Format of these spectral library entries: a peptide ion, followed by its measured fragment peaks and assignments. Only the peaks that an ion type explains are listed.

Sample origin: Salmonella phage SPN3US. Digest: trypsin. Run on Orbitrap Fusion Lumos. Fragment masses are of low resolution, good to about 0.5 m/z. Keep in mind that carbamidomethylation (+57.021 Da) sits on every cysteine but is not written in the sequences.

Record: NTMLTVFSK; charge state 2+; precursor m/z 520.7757
120.25 21 immonium F
129.24 18 y1-18
147.19 14 y1
188.17 37 a2
216.20 39 b2
234.27 14 y2
329.28 12 b3-18
381.32 27 y3
480.38 15 y4
512.09 63 prec-18^2+
581.50 100 y5
582.47 13 y5 isotope
694.48 69 y6
695.47 20 y6 isotope
825.53 66 y7
826.48 16 y7 isotope
Probability correct: 99%

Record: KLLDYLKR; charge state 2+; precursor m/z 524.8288
136.16 6 immonium Y
175.25 30 y1
224.32 7 b2-18
225.30 9 b2-17
242.29 11 b2
303.34 4 y2
327.34 5 a3
337.33 5 b3-18
355.31 7 b3
404.34 11 y6^2+
416.38 10 y3
460.92 11 y7^2+
470.33 9 b4
515.70 9 prec-18^2+
579.41 39 y4
633.42 4 b5
694.44 41 y5
807.49 100 y6
808.48 9 y6 isotope
920.56 63 y7
921.53 7 y7 isotope
Probability correct: 99%